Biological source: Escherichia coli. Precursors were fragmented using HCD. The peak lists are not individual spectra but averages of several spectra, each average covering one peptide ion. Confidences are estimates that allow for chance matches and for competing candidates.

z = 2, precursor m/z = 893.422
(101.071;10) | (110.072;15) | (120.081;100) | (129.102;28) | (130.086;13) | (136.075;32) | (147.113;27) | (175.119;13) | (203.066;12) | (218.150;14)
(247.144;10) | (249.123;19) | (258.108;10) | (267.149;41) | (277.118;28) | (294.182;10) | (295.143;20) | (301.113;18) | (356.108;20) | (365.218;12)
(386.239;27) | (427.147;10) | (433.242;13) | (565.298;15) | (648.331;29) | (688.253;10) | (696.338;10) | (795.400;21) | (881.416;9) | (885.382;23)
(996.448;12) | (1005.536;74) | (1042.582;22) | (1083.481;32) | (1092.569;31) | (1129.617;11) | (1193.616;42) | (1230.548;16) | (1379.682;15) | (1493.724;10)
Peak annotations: 120.08 -> imm(F), 136.08 -> imm(Y), 129.10 -> y1-H2O, 277.12 -> b2, 147.11 -> y1, 1042.58 -> y9, 249.12 -> a2, 565.30 -> y10^2, 130.09 -> y1-NH3, 1129.62 -> y10, 101.07 -> imm(Q)
Best candidate: FEYGC[Carbamidomethyl]SPDLTVEQLK 90%
Formula: C79H120N18O27S
Calculated monoisotopic mass: 1784.8291 Da
Explained intensity: 34%
Order taken from the database: F1-E2, Y3-C5, P7-L14